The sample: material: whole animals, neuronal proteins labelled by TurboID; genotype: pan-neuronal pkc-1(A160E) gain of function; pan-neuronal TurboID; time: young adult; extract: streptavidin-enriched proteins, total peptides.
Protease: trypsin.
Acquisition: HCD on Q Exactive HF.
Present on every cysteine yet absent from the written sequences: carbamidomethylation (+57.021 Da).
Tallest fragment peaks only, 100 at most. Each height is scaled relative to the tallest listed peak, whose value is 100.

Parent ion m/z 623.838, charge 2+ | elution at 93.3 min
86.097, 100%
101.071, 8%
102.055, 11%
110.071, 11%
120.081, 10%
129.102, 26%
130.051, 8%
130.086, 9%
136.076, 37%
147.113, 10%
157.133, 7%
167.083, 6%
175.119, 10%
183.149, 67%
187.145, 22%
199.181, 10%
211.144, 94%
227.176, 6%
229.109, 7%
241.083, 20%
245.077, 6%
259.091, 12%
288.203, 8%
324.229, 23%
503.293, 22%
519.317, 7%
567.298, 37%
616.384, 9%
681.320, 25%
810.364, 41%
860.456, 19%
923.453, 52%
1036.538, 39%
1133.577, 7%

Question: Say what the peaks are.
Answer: 147.113 y1 +K, 681.320 y7, 810.364 y8 +E, 923.453 y9 +L, 1036.538 y10 +L, 1133.577 y11 +P, 567.298 y11^2, 211.144 b2 +LP, 324.229 b3 +L, 129.102 y1-H2O, 130.086 y1-NH3, 183.149 a2, 199.181 int(LL-CO), 227.176 int(LL), 86.097 L/I immonium, 102.055 E immonium

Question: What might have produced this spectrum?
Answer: LPLLESGTMGTK (confidence 99%)

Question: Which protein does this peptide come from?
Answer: E1 ubiquitin-activating enzyme (uba-1, Q27481), residues 642 to 653.

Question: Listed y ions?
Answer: y1, y7, y8, y9, y10 and y11.

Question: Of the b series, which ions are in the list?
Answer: b2 and b3.

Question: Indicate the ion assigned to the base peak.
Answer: At m/z 86.097 the ion is L/I immonium, which denotes the immonium ion of leucine or isoleucine.